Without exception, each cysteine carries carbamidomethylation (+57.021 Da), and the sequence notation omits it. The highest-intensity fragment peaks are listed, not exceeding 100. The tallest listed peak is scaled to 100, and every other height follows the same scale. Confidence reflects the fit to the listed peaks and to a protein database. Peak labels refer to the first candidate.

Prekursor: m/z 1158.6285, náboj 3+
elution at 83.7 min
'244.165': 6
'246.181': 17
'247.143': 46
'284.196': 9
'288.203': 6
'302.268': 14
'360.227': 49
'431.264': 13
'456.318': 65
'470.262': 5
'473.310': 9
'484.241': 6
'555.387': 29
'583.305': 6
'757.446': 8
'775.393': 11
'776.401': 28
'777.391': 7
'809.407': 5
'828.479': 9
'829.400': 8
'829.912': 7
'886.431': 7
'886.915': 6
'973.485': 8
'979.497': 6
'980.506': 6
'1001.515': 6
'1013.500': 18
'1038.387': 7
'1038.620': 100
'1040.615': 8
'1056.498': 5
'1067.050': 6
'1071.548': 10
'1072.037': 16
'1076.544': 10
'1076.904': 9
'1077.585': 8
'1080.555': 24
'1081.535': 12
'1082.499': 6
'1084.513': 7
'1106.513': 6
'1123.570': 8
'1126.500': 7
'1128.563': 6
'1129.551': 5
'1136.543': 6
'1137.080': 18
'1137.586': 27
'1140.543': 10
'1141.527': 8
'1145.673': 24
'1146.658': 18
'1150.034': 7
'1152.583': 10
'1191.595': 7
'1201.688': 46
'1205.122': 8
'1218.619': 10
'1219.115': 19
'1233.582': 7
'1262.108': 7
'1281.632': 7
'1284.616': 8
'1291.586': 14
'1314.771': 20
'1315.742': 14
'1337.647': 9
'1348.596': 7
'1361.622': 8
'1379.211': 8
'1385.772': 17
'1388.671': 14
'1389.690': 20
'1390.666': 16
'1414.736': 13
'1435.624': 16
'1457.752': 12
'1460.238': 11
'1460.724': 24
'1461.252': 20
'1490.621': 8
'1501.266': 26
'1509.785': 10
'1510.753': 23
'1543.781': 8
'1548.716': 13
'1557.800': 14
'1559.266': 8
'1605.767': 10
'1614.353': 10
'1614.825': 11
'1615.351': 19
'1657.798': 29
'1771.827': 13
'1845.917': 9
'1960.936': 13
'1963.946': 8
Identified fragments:
246.181 y2 +VK
456.318 y4 +PI
555.387 y5 +V
828.479 y8 +SAD
1038.620 y10 +PL
1201.688 y11 +Y
1314.771 y12 +L
757.446 y14²⁺ +KA
1457.752 y27²⁺
1501.266 y28²⁺ +S
1557.800 y29²⁺ +L
1614.353 y30²⁺ +L
247.143 b2 +FV
360.227 b3 +L
473.310 b4 +L
1145.673 b11
1845.917 b17
1080.555 b20²⁺ +DKA
1137.080 b21²⁺ +L
1218.619 b22²⁺ +Y
1460.238 b27²⁺
1509.785 b28²⁺ +V
1614.825 b30²⁺ +PI
1071.548 b20-H2O²⁺
1072.037 b20-NH3²⁺
484.241 internal-PLSAD
583.305 internal-PLSADV
1137.586 b21²⁺ 13C
1219.115 b22²⁺ 13C
Top candidate: FVLLSSAAVTRPNWSSEDKALYPLSADVPIVK
Est. probability: 0.90
PTMs: none
Molecular formula: C160H253N39O47
Precursor mass error: +0.9 ppm
Explained intensity: 47%
Bond coverage: 14 of 31
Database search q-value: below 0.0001
Protein: NAD(P)-binding domain-containing protein (Esi_0120_0054, D7FIH3)
Location: 748-779
Stretches of unproven order: F1-V2, S6-R11, P12-E17, K19-A20, P23-L24, S25-D27, P29-I30, V31-K32

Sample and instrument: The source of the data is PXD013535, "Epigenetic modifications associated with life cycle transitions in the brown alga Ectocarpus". The sample analysed here came from Ectocarpus siliculosus. Recorded for this sample: strain: Ec32; material: histones from isolated nuclei; extract: acid-extracted histones, SDS-PAGE gel band, protease digest. The sample was digested using trypsin. Note that the data were acquired on Q Exactive HF-X with HCD fragmentation.